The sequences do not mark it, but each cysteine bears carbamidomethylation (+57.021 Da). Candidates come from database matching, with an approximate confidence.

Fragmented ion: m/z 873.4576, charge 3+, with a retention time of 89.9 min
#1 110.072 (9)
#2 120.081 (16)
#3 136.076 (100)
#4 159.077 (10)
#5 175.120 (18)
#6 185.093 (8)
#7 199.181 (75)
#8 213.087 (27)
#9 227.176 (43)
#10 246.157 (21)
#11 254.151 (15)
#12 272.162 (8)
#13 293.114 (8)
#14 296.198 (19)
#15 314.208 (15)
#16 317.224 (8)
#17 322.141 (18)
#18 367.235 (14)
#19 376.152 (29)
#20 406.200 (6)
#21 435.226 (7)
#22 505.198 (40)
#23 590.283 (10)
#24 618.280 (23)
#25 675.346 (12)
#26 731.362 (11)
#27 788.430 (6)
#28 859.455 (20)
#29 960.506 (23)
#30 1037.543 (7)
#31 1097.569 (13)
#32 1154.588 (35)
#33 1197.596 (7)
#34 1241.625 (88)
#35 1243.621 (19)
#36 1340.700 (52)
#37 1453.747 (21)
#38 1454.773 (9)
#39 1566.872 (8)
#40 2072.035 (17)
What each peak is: 110.072 (H immonium), 136.076 (Y immonium), 159.077 (internal-SA), 175.120 (y1), 185.093 (internal-PD-CO), 199.181 (a2), 213.087 (internal-PD), 227.176 (b2), 246.157 (y2), 254.151 (internal-LSA-H2O), 272.162 (internal-LSA), 293.114 (internal-YE), 296.198 (b3-H2O), 314.208 (b3), 322.141 (internal-SAY), 367.235 (b4-H2O), 376.152 (internal-YPD), 406.200 (internal-YEL), 435.226 (internal-LSAY), 618.280 (internal-PDYEL), 675.346 (y7), 731.362 (internal-PDYELL), 788.430 (y8), 859.455 (y9), 960.506 (y10), 1097.569 (y11), 1154.588 (y12), 1241.625 (y13), 1340.700 (y14), 1566.872 (y16), 2072.035 (b20)
Peptide: LLSAYPDYELLVSGHTALAGTAEAR - 99%
Modifications: none | Elemental formula: C117H184N30O38 | Share of listed intensity explained: 85% | Bond coverage: 14 of 24 | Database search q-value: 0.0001 | Neutral mass: 2617.351 Da | Stretches of unproven order: A4-E9, A19-G20, T21-E23

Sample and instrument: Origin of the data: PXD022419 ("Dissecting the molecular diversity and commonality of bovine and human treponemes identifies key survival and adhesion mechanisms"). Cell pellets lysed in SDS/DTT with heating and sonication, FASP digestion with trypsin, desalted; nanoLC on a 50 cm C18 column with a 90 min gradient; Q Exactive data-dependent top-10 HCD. Sample conditions: organism: Treponema sp. T19; material: cell pellet. Proteolysis was carried out with trypsin. Acquisition was done on Q Exactive.